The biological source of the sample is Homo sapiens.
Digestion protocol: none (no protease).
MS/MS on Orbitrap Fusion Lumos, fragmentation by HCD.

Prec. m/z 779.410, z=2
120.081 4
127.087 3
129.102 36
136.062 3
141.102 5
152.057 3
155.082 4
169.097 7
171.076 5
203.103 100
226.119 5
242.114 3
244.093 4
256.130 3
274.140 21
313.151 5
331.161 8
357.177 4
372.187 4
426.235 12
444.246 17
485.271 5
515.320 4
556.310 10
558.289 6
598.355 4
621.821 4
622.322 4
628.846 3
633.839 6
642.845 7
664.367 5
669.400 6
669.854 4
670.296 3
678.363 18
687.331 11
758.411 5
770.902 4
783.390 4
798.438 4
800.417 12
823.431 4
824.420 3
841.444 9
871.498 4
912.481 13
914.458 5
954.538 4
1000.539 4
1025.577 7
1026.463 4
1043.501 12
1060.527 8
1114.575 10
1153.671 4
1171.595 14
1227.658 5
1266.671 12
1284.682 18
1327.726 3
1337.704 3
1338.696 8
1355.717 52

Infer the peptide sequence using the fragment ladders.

Precursor record: m/z 779.410 | charge 2+ | neutral mass 1556.805 Da.

y series (read from the C-terminus; start 19.018, water plus a proton):
y2 203.103: +184.085 = tentatively P + S, order unknown
y3 274.140: +71.037 = A
y5 515.320: +241.180 = tentatively K + L/I, order unknown
y7 758.411: +243.091 = tentatively D + Q, or E + N, or G + W, order unknown
y9 1000.539: +242.128 = tentatively E + L/I, or K + N, order unknown
y10 1114.575: +114.036 = N
y11 1227.658: +113.083 = L/I
Between the last y ion and the whole peptide (MH+): 330.15 = a gap that this step does not resolve

The b ions, taken from the N-terminus, build up from a proton (1.007):
b ion 331.161: +330.154 = a gap that this step does not resolve
b ion 444.246: +113.085 = L/I
b ion 558.289: +114.043 = N
b ion 687.331: +129.042 = E
b ion 800.417: +113.086 = L/I
b ion 914.458: +114.041 = N
b ion 1043.501: +129.043 = E
b ion 1171.595: +128.094 = K
b ion 1284.682: +113.087 = L/I
b ion 1355.717: +71.035 = A
(MH+ - H2O) less the final b ion: 184.09 = tentatively P + S, order unknown

Sequence with mass gaps: [gap 330.154]LNELNEKLA[gap 184.085]. Mass does not tell L from I, so L stands for either.

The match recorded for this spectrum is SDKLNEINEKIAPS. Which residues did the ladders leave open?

SDK weighs 330.154, for the gap of 330.154.
PS weighs 184.085, for the gap of 184.085.
Peptide mass: 1556.805 Da (calculated).

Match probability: 0.99
Labelled peaks:
internal AP-CO: 141.10
internal AP: 169.10
y2: 203.10
internal NE: 244.09
y3-H2O: 256.13
y3: 274.14
b3-H2O: 313.15
b3: 331.16
internal LNE: 357.18
internal NEK: 372.19
b4-H2O: 426.24
b4: 444.25
internal KLNE: 485.27
y5: 515.32
b5: 558.29
b11-H2O++: 633.84
b11++: 642.85
b12-NH3++: 669.85
b12++: 678.36
b6: 687.33
y7: 758.41
p-NH3++: 770.90
b7-NH3: 783.39
b7: 800.42
b8: 914.46
y9: 1000.54
b9: 1043.50
y10: 1114.58
b10: 1171.60
y11: 1227.66
b11-H2O: 1266.67
b11: 1284.68
a12: 1327.73
b12-H2O: 1337.70
b12-NH3: 1338.70
b12: 1355.72